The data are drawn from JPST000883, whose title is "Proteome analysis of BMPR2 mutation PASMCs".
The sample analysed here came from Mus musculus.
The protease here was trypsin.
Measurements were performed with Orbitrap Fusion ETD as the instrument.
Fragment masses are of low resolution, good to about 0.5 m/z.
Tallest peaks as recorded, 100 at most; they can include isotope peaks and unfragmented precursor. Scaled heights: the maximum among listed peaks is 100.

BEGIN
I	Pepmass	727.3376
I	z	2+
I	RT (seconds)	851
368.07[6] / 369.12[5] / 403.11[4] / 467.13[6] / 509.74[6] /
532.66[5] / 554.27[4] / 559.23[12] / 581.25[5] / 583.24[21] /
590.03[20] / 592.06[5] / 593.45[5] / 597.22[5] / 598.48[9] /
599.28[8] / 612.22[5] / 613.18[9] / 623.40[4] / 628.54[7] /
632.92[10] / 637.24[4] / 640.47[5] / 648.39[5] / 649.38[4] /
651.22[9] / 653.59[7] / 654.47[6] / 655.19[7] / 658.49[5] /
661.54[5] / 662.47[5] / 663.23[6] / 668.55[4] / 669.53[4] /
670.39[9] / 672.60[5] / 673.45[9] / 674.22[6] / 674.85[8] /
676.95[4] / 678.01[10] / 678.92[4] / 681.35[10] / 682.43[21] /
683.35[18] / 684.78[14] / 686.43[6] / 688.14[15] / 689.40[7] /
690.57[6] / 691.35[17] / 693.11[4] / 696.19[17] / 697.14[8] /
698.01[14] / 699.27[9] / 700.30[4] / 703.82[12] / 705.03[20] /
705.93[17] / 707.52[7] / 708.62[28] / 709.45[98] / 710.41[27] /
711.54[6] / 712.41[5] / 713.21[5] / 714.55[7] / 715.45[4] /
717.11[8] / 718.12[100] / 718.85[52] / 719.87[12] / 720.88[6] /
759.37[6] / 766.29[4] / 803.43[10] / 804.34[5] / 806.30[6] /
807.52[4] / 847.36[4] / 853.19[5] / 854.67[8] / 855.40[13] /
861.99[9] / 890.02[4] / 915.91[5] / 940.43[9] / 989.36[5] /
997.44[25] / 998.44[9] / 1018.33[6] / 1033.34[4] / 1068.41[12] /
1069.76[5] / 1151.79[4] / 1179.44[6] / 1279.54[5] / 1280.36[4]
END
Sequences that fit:
1. EQQAGHDEGVLDR [99%]
Calculated mass: 1452.6593 Da
Mass error: +0.9 ppm
Share of listed intensity explained: 23%
Cleavages seen: 8 of 12
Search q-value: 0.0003
Taxon: Mus musculus
Peaks accounted for:
- y3, 403.11
- y5, 559.23
- y6, 688.14
- y7, 803.43
- y8, 940.43
- y9, 997.44
- y10, 1068.41
- b6, 651.22
- b7, 766.29
- b12, 1279.54
- y11-NH3, 1179.44
- b3-H2O, 368.07
- b10-H2O, 1033.34
- parent-H2O 2+, 718.12
- y7 isotope, 804.34
- y9 isotope, 998.44
- b12 isotope, 1280.36